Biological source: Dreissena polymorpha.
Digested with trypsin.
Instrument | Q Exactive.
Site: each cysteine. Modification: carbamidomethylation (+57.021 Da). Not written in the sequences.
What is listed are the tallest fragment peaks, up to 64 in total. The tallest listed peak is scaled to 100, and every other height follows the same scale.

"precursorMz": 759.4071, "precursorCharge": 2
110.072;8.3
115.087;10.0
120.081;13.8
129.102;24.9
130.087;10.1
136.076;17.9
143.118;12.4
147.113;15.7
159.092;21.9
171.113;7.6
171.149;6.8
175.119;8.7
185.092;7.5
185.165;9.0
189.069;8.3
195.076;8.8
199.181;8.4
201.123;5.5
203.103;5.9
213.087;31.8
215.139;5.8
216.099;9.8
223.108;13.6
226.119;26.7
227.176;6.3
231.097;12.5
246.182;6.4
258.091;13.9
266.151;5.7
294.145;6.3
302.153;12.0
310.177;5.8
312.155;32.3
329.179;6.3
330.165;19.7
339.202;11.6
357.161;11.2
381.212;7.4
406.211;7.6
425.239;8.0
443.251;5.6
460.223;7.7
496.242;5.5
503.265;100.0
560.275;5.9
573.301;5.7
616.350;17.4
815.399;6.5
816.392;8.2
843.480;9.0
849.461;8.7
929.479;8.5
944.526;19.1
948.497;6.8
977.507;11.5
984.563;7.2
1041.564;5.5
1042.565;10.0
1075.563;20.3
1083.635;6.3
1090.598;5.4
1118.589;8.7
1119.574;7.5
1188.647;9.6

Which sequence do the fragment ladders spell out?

Precursor m/z = 759.4071, charge = 2+, neutral mass = 1516.800 Da.

With water plus a proton (19.018) as the starting point, the y ladder from the C-terminus reads:
y1 147.113: +128.095 = K
y2 246.182: +99.069 = V
y3 406.211: +160.029 = C(+57.02)
y4 503.265: +97.054 = P
y5 616.350: +113.085 = L/I
y7 843.480: +227.130 = a gap that could be A + R, or L/I + N, or Q + V
y8 944.526: +101.046 = T
y9 1075.563: +131.037 = M
y10 1188.647: +113.084 = L/I
Subtract the last y ion from the whole peptide (MH+): 329.16 = an unread stretch

The b series goes from the N-terminus, and its starting value is a proton (1.007):
b2 231.097: +230.090 = a gap that could be E + T, or M + V
b3 330.165: +99.068 = V
b4 443.251: +113.086 = L/I

From these steps alone: [230.090 Da]VLMT[227.130 Da]LPCVK. Each L may be isoleucine.

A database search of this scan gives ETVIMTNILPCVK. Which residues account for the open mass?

ET accounts for the 230.090 gap (calc. 230.090).
NI accounts for the 227.130 gap (calc. 227.127).
Its calculated mass is 1516.799 Da, and the precursor gives 1516.800.

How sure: very high, 99%
Explained peaks: y1-H2O (129.102) | y1-NH3 (130.087) | y1 (147.113) | internal IL-CO (199.181) | internal TV (201.123) | a2 (203.103) | b2-H2O (213.087) | internal TN (216.099) | internal IL (227.176) | b2 (231.097) | y2 (246.182) | internal PC (258.091) | b3-H2O (312.155) | b3 (330.165) | internal PCV (357.161) | y3 (406.211) | b4-H2O (425.239) | b4 (443.251) | internal IMTN (460.223) | y4 (503.265) | y5 (616.350) | y7 (843.480) | y8 (944.526) | y9 (1075.563) | y10 (1188.647)